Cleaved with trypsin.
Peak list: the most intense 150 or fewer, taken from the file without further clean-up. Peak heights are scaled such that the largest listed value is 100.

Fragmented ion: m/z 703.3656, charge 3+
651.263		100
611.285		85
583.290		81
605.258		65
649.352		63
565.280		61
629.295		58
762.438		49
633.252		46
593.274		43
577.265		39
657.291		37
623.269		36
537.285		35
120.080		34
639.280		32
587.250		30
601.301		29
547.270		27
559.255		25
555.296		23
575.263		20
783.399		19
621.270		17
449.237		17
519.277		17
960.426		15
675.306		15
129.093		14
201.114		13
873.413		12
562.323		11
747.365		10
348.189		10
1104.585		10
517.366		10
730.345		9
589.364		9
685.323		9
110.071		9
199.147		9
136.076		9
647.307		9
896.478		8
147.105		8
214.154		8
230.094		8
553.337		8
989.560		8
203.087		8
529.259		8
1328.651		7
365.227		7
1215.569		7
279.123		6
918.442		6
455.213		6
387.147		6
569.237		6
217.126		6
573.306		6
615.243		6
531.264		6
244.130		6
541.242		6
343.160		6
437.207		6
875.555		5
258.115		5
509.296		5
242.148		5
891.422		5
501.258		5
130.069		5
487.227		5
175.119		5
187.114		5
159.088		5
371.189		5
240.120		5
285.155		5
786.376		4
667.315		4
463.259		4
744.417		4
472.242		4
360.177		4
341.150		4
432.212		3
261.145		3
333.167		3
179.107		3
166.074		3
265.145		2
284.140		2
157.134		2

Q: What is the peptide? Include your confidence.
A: QIETQFGSLDNLISLTNSK (0.99)

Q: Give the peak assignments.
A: Imm-F 120.08 | a2 214.15 | b2 242.15 | y3 348.19 | b3 371.19 | y4-NH3 432.21 | y4 449.24 | b4-NH3 455.21 | b4 472.24 | y5 562.32 | y6 649.35 | b6-NH3 730.35 | y7-H2O 744.42 | b6 747.37 | y7 762.44 | b7-H2O 786.38 | b8-H2O 873.41 | b8 891.42 | y9 989.56 | y10 1104.59 | b11-H2O 1215.57 | b12-H2O 1328.65

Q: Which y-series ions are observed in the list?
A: y3, y4, y5, y6, y7, y9 and y10.

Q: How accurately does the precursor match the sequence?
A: Taking 703.3672 as the calculated m/z, the error equals -2.2 ppm.

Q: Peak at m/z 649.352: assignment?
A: The peak at m/z 649.352 belongs to y6, i.e. the last 6 residues (SLTNSK), charge 1+.